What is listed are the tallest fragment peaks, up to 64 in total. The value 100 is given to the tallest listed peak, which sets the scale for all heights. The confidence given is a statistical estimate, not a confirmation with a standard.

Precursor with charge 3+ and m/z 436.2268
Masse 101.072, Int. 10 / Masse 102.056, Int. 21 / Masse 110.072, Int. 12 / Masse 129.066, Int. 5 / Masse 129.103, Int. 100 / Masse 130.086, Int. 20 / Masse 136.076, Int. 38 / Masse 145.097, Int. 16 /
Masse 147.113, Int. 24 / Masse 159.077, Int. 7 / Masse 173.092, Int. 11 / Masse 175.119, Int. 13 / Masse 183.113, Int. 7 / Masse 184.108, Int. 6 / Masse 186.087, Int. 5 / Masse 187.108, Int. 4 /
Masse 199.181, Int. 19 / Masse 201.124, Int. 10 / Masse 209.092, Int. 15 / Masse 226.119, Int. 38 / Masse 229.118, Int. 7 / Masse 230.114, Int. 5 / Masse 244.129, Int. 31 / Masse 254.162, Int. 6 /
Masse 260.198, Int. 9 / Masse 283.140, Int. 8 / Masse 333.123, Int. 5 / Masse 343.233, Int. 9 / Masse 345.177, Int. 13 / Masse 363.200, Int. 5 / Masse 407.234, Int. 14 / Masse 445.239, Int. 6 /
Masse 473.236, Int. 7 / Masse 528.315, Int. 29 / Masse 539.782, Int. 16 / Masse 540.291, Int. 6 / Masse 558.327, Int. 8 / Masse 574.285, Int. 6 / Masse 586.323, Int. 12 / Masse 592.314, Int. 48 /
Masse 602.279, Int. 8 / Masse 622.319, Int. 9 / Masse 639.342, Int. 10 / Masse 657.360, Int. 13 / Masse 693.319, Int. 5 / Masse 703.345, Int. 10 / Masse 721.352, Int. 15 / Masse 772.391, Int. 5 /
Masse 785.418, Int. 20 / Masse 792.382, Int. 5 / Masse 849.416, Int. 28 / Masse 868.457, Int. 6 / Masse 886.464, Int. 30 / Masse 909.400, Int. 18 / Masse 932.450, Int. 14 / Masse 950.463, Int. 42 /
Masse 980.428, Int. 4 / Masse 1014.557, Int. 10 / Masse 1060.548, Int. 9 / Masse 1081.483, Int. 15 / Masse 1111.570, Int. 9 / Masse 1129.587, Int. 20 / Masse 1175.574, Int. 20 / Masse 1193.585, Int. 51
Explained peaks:
- 101.072: Imm-Q
- 102.056: Imm-E
- 129.103: y1-H2O
- 130.086: y1-NH3
- 147.113: y1
- 201.124: a2
- 229.118: b2
- 230.114: internal-TGA
- 260.198: y2
- 333.123: internal-GQM[Oxidation]
- 343.233: y3-CH4SO
- 345.177: internal-DKT
- 407.234: y3
- 528.315: y5-CH4SO
- 539.782: y10 2+
- 558.327: a6
- 586.323: b6
- 592.314: y5
- 657.360: y6-CH4SO
- 703.345: y6-H2O
- 721.352: y6
- 772.391: b8
- 785.418: y8-CH4SO
- 849.416: y8
- 886.464: y9-CH4SO
- 932.450: y9-H2O
- 950.463: y9
- 1014.557: y10-CH4SO
- 1060.548: y10-H2O
- 1129.587: y11-CH4SO
- 1175.574: y11-H2O
- 1193.585: y11
Peptide matches:
1. LDKTGAEGQM[Oxidation]LK | near certain, 99%
Formula: C54H95N15O20S
Theoretical neutral mass: 1305.6599 Da
Matched intensity: 64%
Protein match: Kinesin-like protein (Tb10.61.1750, Q388B7)

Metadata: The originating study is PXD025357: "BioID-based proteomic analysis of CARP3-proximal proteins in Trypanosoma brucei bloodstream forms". Taxon: Trypanosoma brucei. The proteins were cleaved with trypsin. MS used: Q Exactive. Peaks come from MaxQuant's processed lists, in which most multiply charged fragments are given as 1+.